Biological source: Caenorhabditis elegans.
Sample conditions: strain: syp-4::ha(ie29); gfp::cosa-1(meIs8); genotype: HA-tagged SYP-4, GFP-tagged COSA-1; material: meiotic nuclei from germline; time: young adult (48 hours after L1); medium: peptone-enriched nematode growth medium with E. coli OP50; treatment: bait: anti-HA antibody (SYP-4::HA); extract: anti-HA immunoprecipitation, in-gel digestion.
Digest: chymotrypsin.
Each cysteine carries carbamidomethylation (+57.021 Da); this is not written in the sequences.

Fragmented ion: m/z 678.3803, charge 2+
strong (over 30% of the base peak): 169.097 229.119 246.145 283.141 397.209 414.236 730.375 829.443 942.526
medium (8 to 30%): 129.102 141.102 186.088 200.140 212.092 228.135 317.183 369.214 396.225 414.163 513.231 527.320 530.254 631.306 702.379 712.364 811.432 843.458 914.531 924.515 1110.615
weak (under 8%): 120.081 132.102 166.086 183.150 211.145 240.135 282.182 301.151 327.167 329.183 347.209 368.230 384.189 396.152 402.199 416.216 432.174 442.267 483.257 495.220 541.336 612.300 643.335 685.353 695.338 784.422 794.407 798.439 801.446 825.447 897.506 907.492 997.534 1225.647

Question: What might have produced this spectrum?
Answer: AKESNTVVLPANL
Assignment confidence: 99%

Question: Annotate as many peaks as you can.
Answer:
132.102  y1+
141.102  internal-PA-CO
169.097  internal-PA
183.150  internal-LP-CO
186.088  internal-AN
200.140  b2+
211.145  internal-LP
228.135  y2-H2O+
229.119  y2-NH3+
246.145  y2+
282.182  internal-LPA
283.141  internal-PAN
317.183  y3+
329.183  b3+
396.225  y4-H2O+
397.209  y4-NH3+
402.199  internal-SNTV
414.236  y4+
416.216  b4+
432.174  internal-ESNT
513.231  b5-NH3+
527.320  y5+
530.254  b5+
631.306  b6+
702.379  a7+
712.364  b7-H2O+
730.375  b7+
801.446  a8+
811.432  b8-H2O+
829.443  b8+
914.531  a9+
924.515  b9-H2O+
942.526  b9+
1110.615  b11+

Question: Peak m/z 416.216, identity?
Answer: m/z: 416.216 | Ion: b4+ | Description: the first 4 residues (AKES), charge 1+